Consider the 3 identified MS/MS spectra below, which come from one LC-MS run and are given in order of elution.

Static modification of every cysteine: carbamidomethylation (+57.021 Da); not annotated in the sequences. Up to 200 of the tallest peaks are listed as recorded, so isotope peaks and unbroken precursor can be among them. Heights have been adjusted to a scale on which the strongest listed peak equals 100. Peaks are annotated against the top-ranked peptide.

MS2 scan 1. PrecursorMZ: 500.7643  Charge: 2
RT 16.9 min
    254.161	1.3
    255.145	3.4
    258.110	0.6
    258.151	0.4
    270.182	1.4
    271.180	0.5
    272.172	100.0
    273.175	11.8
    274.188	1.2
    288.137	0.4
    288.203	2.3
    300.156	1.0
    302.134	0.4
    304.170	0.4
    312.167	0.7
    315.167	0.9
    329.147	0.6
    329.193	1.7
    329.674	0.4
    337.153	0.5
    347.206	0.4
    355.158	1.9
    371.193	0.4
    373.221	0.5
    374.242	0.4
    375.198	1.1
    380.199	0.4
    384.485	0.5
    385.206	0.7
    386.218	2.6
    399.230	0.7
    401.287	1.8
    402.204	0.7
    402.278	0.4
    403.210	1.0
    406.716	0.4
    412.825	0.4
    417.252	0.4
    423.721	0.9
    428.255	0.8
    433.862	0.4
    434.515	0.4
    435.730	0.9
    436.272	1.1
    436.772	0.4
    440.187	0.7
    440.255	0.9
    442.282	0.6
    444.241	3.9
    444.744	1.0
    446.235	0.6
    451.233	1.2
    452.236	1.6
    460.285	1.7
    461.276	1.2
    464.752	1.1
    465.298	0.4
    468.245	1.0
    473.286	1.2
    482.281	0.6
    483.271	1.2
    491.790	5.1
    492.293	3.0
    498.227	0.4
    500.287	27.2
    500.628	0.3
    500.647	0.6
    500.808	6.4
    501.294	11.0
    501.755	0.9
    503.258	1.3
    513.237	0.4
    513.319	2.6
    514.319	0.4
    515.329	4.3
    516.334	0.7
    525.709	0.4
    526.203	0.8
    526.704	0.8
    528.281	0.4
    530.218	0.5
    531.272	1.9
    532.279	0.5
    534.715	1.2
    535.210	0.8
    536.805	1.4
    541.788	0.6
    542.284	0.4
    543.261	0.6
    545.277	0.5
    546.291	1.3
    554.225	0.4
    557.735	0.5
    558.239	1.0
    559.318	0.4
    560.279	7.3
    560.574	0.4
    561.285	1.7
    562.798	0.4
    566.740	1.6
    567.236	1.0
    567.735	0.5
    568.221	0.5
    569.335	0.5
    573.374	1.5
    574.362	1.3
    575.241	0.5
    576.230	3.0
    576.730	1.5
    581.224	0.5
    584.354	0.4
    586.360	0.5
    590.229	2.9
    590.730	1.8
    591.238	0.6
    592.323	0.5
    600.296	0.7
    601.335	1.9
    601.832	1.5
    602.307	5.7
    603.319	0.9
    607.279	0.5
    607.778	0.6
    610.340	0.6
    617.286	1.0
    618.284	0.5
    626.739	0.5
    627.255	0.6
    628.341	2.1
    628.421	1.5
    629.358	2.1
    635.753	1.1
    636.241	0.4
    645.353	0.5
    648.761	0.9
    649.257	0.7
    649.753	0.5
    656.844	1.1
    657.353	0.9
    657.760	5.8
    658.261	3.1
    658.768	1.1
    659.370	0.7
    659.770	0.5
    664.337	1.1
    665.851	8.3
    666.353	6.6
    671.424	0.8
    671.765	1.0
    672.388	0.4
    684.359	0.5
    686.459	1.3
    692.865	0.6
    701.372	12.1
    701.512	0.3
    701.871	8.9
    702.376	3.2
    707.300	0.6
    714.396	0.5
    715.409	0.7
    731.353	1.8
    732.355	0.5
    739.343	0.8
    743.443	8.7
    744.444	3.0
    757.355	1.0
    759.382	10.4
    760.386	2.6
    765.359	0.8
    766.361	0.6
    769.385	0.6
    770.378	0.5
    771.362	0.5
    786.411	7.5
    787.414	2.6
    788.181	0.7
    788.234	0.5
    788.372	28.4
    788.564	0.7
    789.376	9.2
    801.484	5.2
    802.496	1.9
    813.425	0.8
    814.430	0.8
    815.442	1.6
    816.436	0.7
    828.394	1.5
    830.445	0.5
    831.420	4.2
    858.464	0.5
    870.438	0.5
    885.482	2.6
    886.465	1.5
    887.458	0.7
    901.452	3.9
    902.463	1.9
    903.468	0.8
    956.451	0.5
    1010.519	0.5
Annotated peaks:
y2+ +PR: 272.17
y3+ +M: 403.21
y4+ +Q: 531.27
y5+ +A: 602.31
y6+ +E: 731.35
y7+ +G: 788.37
y8+ +L: 901.45
y8++: 451.23
b3+ +VLG: 270.18
b4+ +E: 399.23
y2-H2O+: 254.16
y2-NH3+: 255.15
int GEA: 258.11
int LGE: 300.16
int EAQ: 329.15
int LGEA: 371.19
y2+ 13C: 273.18
y4+ 13C: 532.28
y6+ 13C: 732.36
y7+ 13C: 789.38
y8+ 13C: 902.46
y8+ 13C2: 903.47
Rank 1: VLGEAQMPR (high)
Mass error: -3.1 ppm; Matched intensity: 38%; Organism: Myxococcus xanthus; Order taken from the database: P8-R9
Likely interfering peptide: AKDLILTAR, 2+, precursor 500.81. Ions: b3+ 315.17, y3+ 347.21, y4+ 460.29, y5+ 573.37, y6+ 686.46, y7+ 801.48

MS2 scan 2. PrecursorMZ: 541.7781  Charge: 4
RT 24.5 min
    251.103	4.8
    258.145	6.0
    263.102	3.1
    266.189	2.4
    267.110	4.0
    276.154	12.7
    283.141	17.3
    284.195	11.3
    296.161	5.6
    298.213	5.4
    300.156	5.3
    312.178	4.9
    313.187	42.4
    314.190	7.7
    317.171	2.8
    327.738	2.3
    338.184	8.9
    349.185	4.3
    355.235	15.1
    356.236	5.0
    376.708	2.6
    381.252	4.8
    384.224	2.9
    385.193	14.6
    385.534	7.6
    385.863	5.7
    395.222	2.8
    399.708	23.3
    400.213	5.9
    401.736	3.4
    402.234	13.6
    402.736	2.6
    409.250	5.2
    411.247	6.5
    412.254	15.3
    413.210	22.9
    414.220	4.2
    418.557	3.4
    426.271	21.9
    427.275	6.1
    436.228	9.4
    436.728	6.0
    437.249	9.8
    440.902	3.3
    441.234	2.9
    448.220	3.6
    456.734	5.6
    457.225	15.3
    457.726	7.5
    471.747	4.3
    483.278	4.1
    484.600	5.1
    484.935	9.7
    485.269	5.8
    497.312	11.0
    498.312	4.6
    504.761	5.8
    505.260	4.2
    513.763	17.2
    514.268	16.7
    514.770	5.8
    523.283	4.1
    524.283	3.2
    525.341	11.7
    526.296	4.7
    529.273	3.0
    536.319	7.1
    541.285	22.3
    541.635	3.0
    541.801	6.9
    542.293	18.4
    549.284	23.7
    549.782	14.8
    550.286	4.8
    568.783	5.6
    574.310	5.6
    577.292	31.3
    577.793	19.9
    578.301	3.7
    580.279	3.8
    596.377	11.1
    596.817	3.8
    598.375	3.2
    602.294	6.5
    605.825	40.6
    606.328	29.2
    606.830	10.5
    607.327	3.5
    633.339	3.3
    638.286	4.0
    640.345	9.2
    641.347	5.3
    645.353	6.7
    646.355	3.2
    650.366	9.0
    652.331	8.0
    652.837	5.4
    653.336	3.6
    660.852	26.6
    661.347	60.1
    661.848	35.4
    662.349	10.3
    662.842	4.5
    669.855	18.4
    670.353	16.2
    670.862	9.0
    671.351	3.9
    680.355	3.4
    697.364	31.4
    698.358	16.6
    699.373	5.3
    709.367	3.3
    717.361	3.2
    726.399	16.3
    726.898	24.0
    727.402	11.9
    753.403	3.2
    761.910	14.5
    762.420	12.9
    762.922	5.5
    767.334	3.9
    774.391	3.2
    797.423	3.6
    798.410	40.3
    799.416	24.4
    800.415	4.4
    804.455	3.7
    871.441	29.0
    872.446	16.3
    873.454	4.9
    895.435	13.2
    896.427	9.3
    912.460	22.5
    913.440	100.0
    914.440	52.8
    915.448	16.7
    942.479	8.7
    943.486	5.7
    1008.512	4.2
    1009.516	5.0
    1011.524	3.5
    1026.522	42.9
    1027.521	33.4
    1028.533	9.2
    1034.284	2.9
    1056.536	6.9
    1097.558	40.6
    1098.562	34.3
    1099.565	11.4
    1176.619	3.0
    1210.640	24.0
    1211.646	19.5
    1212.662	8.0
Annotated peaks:
y2+ +HR: 312.18
y3+ +V: 411.25
y4+ +Y: 574.31
y5+ +A: 645.35
y6+ +E: 774.39
y7+ +P: 871.44
y7++: 436.23
y8+ +A: 942.48
y8++: 471.75
y9+ +N: 1056.54
y10++ +P: 577.29
y10+++: 385.19
b3+ +LSH: 338.18
b4+ +V: 437.25
b5+ +V: 536.32
b6+ +N: 650.37
b7+ +F: 797.42
b8+ +D: 912.46
b8++: 456.73
b9+ +V: 1011.52
y10-NH3++: 568.78
b6-NH3+: 633.34
b6-NH3++: 317.17
b8-NH3+: 895.44
b8-NH3++: 448.22
y7++ 13C: 436.73
y10++ 13C: 577.79
y5+ 13C: 646.36
y7+ 13C: 872.45
y7+ 13C2: 873.45
y8+ 13C: 943.49
Rank 1: LSHVVNFDVPNAPEAYVHR (high)
Mass error: -1.3 ppm; Matched intensity: 16%; Organism: Myxococcus xanthus; Order taken from the database: L1-H3, H18-R19
Likely interfering peptide: VAIQLAIDTGNIHEK, 3+, precursor 541.30. Ions: y2+ 276.15, b3+ 284.20, b4+ 412.25, b5+ 525.34, y4+ 526.30, b6+ 596.38, y5+ 640.35, y6+ 697.36, y7+ 798.41, y8+ 913.44, y9+ 1026.52, y10+ 1097.56, y11+ 1210.64

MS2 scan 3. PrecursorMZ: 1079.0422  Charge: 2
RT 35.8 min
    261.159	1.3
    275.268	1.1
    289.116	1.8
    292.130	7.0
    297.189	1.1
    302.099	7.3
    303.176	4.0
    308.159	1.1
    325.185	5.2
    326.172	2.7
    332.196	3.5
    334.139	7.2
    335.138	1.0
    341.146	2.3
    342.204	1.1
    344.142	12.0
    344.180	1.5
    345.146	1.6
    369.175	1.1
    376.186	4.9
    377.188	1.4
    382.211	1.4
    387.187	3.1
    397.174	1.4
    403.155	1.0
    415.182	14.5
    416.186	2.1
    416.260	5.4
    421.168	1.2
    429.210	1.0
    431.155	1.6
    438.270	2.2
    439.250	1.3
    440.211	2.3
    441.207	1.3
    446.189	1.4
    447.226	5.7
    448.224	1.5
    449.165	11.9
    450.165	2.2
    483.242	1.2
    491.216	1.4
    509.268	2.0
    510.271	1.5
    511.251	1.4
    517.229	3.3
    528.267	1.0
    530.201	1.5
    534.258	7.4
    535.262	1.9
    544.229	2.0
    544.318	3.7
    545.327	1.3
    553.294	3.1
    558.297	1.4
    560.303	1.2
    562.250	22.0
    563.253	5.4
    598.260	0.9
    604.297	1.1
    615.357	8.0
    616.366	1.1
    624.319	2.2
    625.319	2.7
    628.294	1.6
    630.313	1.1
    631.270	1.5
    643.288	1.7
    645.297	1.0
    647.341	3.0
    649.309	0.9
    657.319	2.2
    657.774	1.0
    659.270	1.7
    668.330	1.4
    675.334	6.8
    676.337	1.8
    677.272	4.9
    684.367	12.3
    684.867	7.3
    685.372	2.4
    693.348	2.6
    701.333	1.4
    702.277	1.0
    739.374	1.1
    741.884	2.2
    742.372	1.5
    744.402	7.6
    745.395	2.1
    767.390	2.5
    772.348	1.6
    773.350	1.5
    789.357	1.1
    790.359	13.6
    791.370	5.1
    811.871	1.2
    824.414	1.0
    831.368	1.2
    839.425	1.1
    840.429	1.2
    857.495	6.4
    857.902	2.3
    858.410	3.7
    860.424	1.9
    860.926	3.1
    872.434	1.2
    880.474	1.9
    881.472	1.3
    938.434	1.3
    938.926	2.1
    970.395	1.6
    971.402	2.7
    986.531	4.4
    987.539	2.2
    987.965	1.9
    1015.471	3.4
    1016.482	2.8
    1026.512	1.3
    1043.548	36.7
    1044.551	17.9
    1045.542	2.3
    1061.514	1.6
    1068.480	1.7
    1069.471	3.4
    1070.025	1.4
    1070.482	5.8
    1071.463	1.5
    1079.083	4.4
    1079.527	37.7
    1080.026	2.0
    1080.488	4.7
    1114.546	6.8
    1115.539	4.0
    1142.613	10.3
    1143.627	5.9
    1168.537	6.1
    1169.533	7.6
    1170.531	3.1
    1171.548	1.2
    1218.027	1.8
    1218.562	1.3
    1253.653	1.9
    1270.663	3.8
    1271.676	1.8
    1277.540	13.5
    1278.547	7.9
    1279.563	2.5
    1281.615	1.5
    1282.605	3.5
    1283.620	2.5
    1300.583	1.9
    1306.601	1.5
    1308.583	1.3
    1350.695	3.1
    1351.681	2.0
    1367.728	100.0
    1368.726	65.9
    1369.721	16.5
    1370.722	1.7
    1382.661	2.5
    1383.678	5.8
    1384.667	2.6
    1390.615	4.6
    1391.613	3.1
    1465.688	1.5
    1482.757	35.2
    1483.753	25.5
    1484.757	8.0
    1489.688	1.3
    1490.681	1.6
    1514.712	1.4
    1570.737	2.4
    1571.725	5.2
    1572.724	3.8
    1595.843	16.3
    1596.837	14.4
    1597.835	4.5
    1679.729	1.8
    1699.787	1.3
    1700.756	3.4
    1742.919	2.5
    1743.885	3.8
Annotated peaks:
y2+ +QR: 303.18
y3+ +L: 416.26
y4+ +Q: 544.32
y5+ +A: 615.36
y6+ +E: 744.40
y7+ +I: 857.50
y8+ +E: 986.53
y9+ +G: 1043.55
y10+ +V: 1142.61
y11+ +Q: 1270.66
y12+ +P: 1367.73
y12++: 684.37
y13+ +D: 1482.76
y13++: 741.88
y14+ +L: 1595.84
y15+ +F: 1742.92
b3+ +LDD: 344.14
b4+ +A: 415.18
b5+ +F: 562.25
b6+ +L: 675.33
b7+ +D: 790.36
b9+ +PQ: 1015.47
b10+ +V: 1114.55
b12+ +GE: 1300.58
y9-NH3+: 1026.51
y11-NH3+: 1253.65
y12-NH3+: 1350.70
b4-H2O+: 397.17
b6-H2O+: 657.32
b7-H2O+: 772.35
b12-H2O+: 1282.61
a4+: 387.19
a5+: 534.26
a6+: 647.34
p-H2O++: 1070.03
int FL: 261.16
int DDA: 302.10
int PQV: 325.19
int LDP: 326.17
int AFL: 332.20
int DAF: 334.14
int DPQ: 341.15
int FLD: 376.19
int PQVG: 382.21
int DPQV: 440.21
int DAFL: 447.23
int DDAF: 449.17
int PQVGE: 511.25
b3+ 13C: 345.15
int FLD 13C: 377.19
b4+ 13C: 416.19
int DDAF 13C: 450.17
a5+ 13C: 535.26
b5+ 13C: 563.25
y5+ 13C: 616.37
b6+ 13C: 676.34
y12++ 13C: 684.87
y12++ 13C2: 685.37
b7-H2O+ 13C: 773.35
y8+ 13C: 987.54
b9+ 13C: 1016.48
y9+ 13C: 1044.55
y11+ 13C: 1271.68
y12+ 13C: 1368.73
y12+ 13C2: 1369.72
y12+ 13C3: 1370.72
y13+ 13C: 1483.75
y13+ 13C2: 1484.76
y14+ 13C: 1596.84
y14+ 13C2: 1597.84
Rank 1: LDDAFLDPQVGEIEAQLQR (high)
Mass error: -2.4 ppm; Matched intensity: 67%; Organism: Myxococcus xanthus; Order taken from the database: L1-D3, Q18-R19

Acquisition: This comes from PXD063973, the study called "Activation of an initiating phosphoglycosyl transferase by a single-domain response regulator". The sample under study is from Myxococcus xanthus DK 1622. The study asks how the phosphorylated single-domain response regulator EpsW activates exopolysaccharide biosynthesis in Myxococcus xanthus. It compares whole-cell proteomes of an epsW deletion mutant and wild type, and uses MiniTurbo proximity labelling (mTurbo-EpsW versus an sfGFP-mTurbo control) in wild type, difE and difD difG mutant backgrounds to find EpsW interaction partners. Sample conditions: strain: DK1622 background; material: cells. Protein cleavage by trypsin. Note that the data were acquired on Orbitrap Exploris 480 with HCD fragmentation.